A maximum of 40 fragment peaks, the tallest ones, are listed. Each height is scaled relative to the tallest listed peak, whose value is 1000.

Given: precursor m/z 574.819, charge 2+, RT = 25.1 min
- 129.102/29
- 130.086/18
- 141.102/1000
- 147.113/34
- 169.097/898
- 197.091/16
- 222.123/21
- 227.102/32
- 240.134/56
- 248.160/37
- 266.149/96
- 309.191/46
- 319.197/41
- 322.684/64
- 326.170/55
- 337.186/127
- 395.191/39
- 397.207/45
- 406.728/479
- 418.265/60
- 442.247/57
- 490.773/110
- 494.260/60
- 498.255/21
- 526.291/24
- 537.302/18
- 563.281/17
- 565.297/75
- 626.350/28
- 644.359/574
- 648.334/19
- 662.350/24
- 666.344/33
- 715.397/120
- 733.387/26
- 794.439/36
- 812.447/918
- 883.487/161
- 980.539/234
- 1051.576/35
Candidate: PAPAPAPEVATK [99%]
Backbone bonds with an ion: 10 of 11
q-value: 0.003
Observed mass: 1147.623 Da
Termini: one end was not made by the enzyme
Order not fixed by the main ion series: P7-E8
Peaks accounted for:
a2: 141.102
y8: 812.447
b2: 169.097
y6: 644.359
y8^2: 406.728
y10: 980.539
y9: 883.487
b4: 337.186
y7: 715.397
y10^2: 490.773
b3: 266.149
internal-PAPEVA: 565.297
y6^2: 322.684
y4: 418.265
internal-PAPEV: 494.260
y9^2: 442.247
internal-APA: 240.134
internal-PEV: 326.170
a4: 309.191
internal-APEV: 397.207
y3: 319.197
internal-PAPE: 395.191
y2: 248.160
y8-18: 794.439
y11: 1051.576
y1: 147.113
internal-PE: 227.102
y1-18: 129.102
y6-18: 626.350
y11^2: 526.291
internal-PEVAT: 498.255
y1-17: 130.086
internal-PAPAPE: 563.281

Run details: Cleavage enzyme: trypsin. The instrument was Orbitrap Exploris 240, and the fragmentation method was HCD.